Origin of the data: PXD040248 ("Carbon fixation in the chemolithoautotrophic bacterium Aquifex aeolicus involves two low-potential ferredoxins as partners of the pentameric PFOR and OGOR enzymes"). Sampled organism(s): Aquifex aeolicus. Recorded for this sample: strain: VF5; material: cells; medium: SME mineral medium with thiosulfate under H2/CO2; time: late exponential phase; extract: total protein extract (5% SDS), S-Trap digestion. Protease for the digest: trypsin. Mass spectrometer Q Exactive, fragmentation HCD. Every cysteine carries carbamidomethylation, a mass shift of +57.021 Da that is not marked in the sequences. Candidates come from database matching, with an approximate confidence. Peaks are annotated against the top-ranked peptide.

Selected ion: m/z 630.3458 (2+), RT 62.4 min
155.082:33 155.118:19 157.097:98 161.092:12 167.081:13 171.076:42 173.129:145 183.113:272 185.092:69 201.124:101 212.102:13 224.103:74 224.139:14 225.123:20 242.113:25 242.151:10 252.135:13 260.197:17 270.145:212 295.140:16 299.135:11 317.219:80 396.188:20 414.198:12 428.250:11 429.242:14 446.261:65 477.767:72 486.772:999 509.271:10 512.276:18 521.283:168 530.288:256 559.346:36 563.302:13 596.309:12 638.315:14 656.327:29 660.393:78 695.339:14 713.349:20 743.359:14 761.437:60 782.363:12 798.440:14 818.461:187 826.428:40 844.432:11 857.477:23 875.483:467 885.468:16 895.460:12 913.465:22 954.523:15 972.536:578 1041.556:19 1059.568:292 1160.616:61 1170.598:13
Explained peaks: 260.20 (y2 +IK); 317.22 (y3 +G); 446.26 (y4 +E); 559.35 (y5 +I); 660.39 (y6 +T); 761.44 (y7 +T); 818.46 (y8 +G); 875.48 (y9 +G); 972.54 (y10 +P); 486.77 (y10²⁺); 1059.57 (y11 +S); 530.29 (y11²⁺); 1160.62 (y12 +T); 201.12 (b2 +VT); 428.25 (y4-H2O); 857.48 (y9-H2O); 954.52 (y10-H2O); 477.77 (y10-H2O²⁺); 1041.56 (y11-H2O); 521.28 (y11-H2O²⁺); 183.11 (b2-H2O); 270.15 (b3-H2O); 173.13 (a2); 155.08 (internal PG); 157.10 (internal SP-CO); 167.08 (internal SP-H2O); 185.09 (internal SP); 212.10 (internal PGG); 224.10 (internal SPG-H2O); 242.11 (internal SPG); 299.14 (internal SPGG); 414.20 (internal PGGTT)
Putative IDs: {"VTSPGGTTIEGIK": "99%"}
Modifications: none
Calculated mass: 1258.6769 Da
Matched intensity: 91%
From protein: Pyrroline-5-carboxylate reductase (proC, O66553)
Protein positions: 228-240
Taxon: Aquifex aeolicus